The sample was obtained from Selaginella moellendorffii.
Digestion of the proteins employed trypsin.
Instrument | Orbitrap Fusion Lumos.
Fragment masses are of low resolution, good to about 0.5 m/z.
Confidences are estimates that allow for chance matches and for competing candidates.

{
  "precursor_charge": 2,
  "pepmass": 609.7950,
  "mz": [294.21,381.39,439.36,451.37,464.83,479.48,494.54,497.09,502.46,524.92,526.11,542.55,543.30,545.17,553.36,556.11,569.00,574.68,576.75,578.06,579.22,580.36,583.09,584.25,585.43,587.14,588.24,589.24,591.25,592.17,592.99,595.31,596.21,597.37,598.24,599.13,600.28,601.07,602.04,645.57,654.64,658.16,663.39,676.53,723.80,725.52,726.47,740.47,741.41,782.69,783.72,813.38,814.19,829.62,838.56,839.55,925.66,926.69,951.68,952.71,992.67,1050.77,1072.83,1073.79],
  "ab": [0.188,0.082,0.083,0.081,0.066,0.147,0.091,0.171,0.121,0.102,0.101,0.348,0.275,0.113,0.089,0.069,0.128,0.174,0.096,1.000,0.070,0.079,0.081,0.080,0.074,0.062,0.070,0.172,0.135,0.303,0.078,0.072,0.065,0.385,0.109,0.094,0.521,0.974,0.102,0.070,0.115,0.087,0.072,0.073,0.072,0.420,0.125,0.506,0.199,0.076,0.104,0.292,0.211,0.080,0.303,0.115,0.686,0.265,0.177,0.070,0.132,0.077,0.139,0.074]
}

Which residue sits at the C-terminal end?
K, lysine.

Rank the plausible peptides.
LLDHPSFDM(+15.99)K
Reliability: secure, 99%
Other contenders: none

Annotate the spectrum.
294.21: y2, 740.47: y6, 439.36: y7²⁺, 992.67: y8, 497.09: y8²⁺, 553.36: y9²⁺, 479.48: b4, 663.39: b6, 925.66: b8, 1072.83: b9, 645.57: b6-H2O, 451.37: a4, 782.69: a7, 601.07: precursor-H2O²⁺, 741.41: y6 13C, 926.69: b8 13C, 1073.79: b9 13C

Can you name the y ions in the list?
y2, y6, y7, y8 and y9.

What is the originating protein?
Peptidase M1 leukotriene A4 hydrolase/aminopeptidase C-terminal domain-containing protein (SELMODRAFT_439355, D8R3U3), residues 1085 to 1094; number of other genes with the same peptide: 4.